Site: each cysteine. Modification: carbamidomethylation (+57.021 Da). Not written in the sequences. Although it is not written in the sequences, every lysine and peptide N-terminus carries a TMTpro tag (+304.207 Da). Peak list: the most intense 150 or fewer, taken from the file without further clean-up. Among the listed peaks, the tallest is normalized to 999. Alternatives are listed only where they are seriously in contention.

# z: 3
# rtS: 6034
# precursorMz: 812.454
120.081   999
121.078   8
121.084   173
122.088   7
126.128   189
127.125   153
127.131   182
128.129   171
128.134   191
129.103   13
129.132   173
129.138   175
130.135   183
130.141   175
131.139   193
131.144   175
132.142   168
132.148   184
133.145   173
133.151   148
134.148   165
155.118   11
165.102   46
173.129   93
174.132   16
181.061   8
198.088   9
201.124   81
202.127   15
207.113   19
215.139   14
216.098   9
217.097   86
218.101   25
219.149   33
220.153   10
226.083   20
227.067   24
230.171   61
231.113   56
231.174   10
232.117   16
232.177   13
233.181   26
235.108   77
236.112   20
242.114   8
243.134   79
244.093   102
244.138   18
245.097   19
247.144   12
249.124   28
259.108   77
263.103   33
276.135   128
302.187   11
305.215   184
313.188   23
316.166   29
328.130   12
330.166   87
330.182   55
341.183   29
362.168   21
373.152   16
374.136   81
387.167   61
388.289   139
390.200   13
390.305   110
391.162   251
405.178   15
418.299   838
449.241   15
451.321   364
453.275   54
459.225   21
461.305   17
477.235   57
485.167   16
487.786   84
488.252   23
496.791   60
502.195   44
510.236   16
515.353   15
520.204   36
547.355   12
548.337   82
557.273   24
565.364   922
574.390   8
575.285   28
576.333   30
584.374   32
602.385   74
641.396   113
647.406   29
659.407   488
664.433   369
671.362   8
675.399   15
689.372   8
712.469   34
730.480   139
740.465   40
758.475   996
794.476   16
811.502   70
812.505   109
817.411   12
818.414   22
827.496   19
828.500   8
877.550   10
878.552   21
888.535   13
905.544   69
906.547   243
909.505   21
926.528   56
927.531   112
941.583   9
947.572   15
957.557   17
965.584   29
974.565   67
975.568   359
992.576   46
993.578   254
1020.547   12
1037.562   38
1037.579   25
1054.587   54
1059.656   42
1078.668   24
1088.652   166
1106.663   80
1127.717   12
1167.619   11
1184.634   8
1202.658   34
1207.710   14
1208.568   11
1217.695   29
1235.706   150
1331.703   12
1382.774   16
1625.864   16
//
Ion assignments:
- y1+ +K, 451.32
- y2+ +N, 565.36
- y3+ +V, 664.43
- y5+ +DF, 926.53
- y6+ +Q, 1054.59
- b1+ +L, 418.30
- b2+ +P, 515.35
- b3+ +S, 602.39
- b4+ +G, 659.41
- b5+ +V, 758.48
- b6+ +F, 905.54
- b7+ +S, 992.58
- y2-H2O+, 547.36
- y2-NH3+, 548.34
- y3-NH3+, 647.41
- y4-NH3+, 794.48
- y5-NH3+, 909.51
- y6-NH3+, 1037.56
- y7-NH3+, 1184.63
- b3-H2O+, 584.37
- b4-H2O+, 641.40
- b5-H2O+, 740.47
- b7-H2O+, 974.57
- a1+, 390.31
- a3+, 574.39
- a5+, 730.48
- a6+, 877.55
- int SL-CO, 173.13
- int SL, 201.12
- int FS-CO, 207.11
- int LE-CO, 215.14
- int QD-CO, 216.10
- int FS-H2O, 217.10
- int VF-CO, 219.15
- int FS, 235.11
- int PSG, 242.11
- int LE, 243.13
- int QD, 244.09
- int VF, 247.14
- int DF, 263.10
- int FQ, 276.14
- int SLE, 330.17
- int PSGV, 341.18
- int EFQ-H2O, 387.17
- int LEF, 390.20
- int FQD, 391.16
- int EFQ, 405.18
- int FSLE, 477.24
- int PSGVF, 488.25
- int EFQD, 520.20
- int PSGVFS, 575.29
- imm. F, 120.08
- whole tag, 305.22
- reporter, 126.13
- reporter, 127.13
- reporter, 127.13
- reporter, 128.13
- reporter, 128.13
- reporter, 129.13
- reporter, 129.14
- reporter, 130.14
- reporter, 130.14
- reporter, 131.14
- reporter, 131.14
- reporter, 132.14
- reporter, 132.15
- reporter, 133.15
- reporter, 133.15
- reporter, 134.15
- imm. F M+1, 121.08
- imm. F M+2, 122.09
- int SL-CO M+1, 174.13
- int SL M+1, 202.13
- int FS-H2O M+1, 218.10
- int VF-CO M+1, 220.15
- int FS M+1, 236.11
- int LE M+1, 244.14
- int QD M+1, 245.10
Match: LPSGVFSLEFQDFVNK, 0.99
Intensity explained: 77%; Backbone bonds with an ion: 12 of 15; Protein: Dual specificity mitogen-activated protein kinase kinase 1 (Map2k1, Q01986); Organism: Rattus norvegicus; Residues the ladder does not order: L8-F10, D12-F13

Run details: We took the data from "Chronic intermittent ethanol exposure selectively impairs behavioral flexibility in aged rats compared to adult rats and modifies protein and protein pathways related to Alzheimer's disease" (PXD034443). Sample from Rattus norvegicus. Experimental condition: material: hippocampus; time: young adult (8 weeks old at start); tmt mix: ethanol gavage and water gavage rats; fraction: 15. The digest was prepared with trypsin. The mass spectrometer was Q Exactive HF.